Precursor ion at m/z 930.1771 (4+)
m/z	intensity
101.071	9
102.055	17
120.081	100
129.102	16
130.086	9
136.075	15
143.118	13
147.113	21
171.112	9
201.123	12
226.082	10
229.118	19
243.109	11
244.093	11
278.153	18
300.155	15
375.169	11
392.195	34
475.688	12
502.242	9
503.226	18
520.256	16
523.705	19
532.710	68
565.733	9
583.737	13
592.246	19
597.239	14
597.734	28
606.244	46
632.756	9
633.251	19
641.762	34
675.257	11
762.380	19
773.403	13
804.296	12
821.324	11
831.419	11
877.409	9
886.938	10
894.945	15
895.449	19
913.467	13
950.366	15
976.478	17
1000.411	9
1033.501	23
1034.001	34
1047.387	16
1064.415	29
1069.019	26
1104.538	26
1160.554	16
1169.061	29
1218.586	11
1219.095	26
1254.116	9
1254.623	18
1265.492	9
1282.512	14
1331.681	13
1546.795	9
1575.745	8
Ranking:
1. QM[+15.9949]REMEENFAVEAANYQDTIGRLQDEIQNMK: 60%
2. QMREM[+15.9949]EENFAVEAANYQDTIGRLQDEIQNMK: 35%
Protein's organism: Homo sapiens
Fragment ions, assuming the first: 147.113 = y1 +K, 278.153 = y2 +M, 392.195 = y3 +N, 520.256 = y4 +Q, 762.380 = y6 +EI, 877.409 = y7 +D, 1331.681 = y11, 773.403 = y13²⁺ +TI, 894.945 = y15²⁺ +QD, 976.478 = y16²⁺ +Y, 1033.501 = y17²⁺ +N, 1069.019 = y18²⁺ +A, 1104.538 = y19²⁺ +A, 1169.061 = y20²⁺ +E, 1218.586 = y21²⁺ +V, 1254.116 = y22²⁺ +A, 821.324 = b6, 950.366 = b7 +E, 475.688 = b7²⁺, 1064.415 = b8 +N, 532.710 = b8²⁺, 606.244 = b9²⁺ +F, 1282.512 = b10 +A, 641.762 = b10²⁺, 129.102 = y1-H2O, 130.086 = y1-NH3, 375.169 = y3-NH3, 502.242 = y4-H2O, 503.226 = y4-NH3, 1160.554 = y20-NH3²⁺, 675.257 = b5-NH3, 804.296 = b6-NH3, 1000.411 = b8-CH4SO, 1047.387 = b8-NH3, 523.705 = b8-H2O²⁺, 597.239 = b9-H2O²⁺, 597.734 = b9-NH3²⁺, 1265.492 = b10-NH3, 632.756 = b10-H2O²⁺, 633.251 = b10-NH3²⁺, 101.071 = a1, 143.118 = AV-CO internal, 171.112 = AV internal, 201.123 = VE-CO internal, 226.082 = EN-H2O internal, 229.118 = VE internal, 243.109 = QN internal, 244.093 = EN internal, 300.155 = AVE internal, 102.055 = immonium E, 120.081 = immonium F, 136.075 = immonium Y, 895.449 = y15²⁺ isotope, 1034.001 = y17²⁺ isotope, 1219.095 = y21²⁺ isotope, 1254.623 = y22²⁺ isotope

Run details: Material from Homo sapiens was analysed. Experimental condition: material: T lymphocyte nuclei; extract: TiO2 phosphopeptide enrichment; silac mix: resting vs IL-2 stimulated 5 min. The protein sample was treated with trypsin for digestion. The experiment used HCD for fragmentation.